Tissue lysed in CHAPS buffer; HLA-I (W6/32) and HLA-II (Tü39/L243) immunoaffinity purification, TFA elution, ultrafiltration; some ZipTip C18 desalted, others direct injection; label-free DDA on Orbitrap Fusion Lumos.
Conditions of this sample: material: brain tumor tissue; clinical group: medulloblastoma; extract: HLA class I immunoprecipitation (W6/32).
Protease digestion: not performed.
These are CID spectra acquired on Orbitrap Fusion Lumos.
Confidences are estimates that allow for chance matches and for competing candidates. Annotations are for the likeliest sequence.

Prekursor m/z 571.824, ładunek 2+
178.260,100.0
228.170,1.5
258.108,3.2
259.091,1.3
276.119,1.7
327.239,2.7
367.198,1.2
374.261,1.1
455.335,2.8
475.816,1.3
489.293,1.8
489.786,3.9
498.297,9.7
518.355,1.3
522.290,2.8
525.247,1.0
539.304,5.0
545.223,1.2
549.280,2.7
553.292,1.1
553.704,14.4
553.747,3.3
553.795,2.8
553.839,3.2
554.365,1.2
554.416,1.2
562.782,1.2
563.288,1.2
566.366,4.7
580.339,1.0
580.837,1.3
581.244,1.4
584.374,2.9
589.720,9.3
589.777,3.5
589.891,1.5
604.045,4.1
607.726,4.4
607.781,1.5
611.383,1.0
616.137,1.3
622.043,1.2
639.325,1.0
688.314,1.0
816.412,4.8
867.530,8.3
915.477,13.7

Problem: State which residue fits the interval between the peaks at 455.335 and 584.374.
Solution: With a residue mass of 129.043, glutamate (E) matches the gap of 129.039.

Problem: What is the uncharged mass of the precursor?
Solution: 1141.633 Da, i.e. (m/z − 1.00728) × 2.

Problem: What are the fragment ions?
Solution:
y2 +QE	276.119
y6	688.314
y7 +K	816.412
y8 +V	915.477
y9^2 +K	522.290
b2 +VK	228.170
b3 +V	327.239
b4 +K	455.335
b5 +E	584.374
b8 +PSV	867.530
b9^2 +Q	498.297
y2-H2O	258.108
y2-NH3	259.091
b5-H2O	566.366
b9-H2O^2	489.293
b9-NH3^2	489.786

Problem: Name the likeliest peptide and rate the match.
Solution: VKVKEPSVQE, probability 0.99

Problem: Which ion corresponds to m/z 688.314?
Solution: mz=688.314; ion=y6; description=the last 6 residues (EPSVQE), charge 1+

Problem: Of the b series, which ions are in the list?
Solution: b2, b3, b4, b5, b8 and b9.